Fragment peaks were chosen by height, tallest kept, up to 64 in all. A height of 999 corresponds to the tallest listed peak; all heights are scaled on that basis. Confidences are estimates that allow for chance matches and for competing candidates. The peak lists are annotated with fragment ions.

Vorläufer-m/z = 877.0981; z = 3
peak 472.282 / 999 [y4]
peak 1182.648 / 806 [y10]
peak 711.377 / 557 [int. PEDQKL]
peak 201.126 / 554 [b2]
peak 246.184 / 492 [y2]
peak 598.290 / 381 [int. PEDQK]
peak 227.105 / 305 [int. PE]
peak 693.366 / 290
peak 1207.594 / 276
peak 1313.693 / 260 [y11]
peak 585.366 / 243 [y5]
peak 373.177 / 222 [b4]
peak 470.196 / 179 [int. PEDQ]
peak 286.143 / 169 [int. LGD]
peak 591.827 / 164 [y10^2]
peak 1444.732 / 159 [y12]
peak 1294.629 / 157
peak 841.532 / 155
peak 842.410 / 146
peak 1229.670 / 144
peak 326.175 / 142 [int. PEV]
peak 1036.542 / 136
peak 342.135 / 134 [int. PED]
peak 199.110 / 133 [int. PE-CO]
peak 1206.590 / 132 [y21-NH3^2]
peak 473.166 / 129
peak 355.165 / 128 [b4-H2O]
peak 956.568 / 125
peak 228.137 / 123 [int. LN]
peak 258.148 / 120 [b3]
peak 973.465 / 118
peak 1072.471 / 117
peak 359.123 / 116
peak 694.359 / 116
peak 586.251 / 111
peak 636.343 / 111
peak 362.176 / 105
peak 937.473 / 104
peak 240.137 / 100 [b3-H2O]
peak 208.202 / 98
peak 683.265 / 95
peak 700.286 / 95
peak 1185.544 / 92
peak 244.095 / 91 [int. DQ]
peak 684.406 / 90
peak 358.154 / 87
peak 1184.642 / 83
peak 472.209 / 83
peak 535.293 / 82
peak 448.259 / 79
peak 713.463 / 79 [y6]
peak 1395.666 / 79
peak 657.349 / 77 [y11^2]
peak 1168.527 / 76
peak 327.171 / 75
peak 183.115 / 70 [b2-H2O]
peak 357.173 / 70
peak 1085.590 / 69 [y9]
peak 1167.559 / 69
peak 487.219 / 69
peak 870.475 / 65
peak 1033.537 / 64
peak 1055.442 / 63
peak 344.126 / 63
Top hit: SLGDLNN[Deamidated]DKNLMMPEDQKLPEVK
Probability correct: 30%
Competing matches: SLGDLN[Deamidated]NDKNLMMPEDQKLPEVK, 30%; SLGDLNNDKN[Deamidated]LMMPEDQKLPEVK, 25%; SLGDLNNDKNLMMPEDQKLPEVK as its M+1 isotope, 10%
Neutral mass: 2628.272 Da

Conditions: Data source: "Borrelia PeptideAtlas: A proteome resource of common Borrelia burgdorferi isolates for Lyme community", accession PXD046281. Derived from Borreliella burgdorferi. The sample: strain: B31; time: stationary phase; method: Q Exactive.